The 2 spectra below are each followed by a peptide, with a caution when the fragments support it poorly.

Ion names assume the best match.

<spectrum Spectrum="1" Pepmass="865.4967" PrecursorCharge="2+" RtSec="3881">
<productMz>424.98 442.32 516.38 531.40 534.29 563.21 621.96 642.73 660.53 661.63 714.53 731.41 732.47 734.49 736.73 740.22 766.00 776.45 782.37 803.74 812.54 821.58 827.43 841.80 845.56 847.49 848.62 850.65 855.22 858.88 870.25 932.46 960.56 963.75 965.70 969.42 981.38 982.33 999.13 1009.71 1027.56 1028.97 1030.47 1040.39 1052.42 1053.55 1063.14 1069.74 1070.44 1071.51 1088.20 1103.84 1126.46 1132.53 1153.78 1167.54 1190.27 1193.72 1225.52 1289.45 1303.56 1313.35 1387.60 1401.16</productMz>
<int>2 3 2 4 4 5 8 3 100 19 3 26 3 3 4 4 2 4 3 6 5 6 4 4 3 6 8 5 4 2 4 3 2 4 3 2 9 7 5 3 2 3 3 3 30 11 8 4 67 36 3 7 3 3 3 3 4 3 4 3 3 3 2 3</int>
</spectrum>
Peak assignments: no assignments
Putative peptide: no confident match
Precursor neutral mass: 1728.979 Da

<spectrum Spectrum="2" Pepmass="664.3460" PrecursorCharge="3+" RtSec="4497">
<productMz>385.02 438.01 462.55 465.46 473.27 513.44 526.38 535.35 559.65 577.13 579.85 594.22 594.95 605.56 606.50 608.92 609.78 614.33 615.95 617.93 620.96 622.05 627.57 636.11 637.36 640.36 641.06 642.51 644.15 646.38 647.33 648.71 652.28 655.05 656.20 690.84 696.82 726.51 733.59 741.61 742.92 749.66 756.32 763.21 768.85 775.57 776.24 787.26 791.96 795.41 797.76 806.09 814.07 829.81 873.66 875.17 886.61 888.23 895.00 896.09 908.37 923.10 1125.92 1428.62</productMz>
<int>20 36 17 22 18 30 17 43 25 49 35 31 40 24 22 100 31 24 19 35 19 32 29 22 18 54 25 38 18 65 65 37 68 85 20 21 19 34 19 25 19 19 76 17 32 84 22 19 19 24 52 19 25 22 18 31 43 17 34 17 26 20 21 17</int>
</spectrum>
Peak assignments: no assignments
Putative peptide: none found
Precursor neutral mass: 1990.016 Da

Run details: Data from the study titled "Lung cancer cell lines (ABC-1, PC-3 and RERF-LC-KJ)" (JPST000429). Sample: Homo sapiens. Cleavage enzyme: trypsin. Note that the data were acquired on LTQ Orbitrap with CID fragmentation. Expect fragment mass errors of up to 0.5 m/z.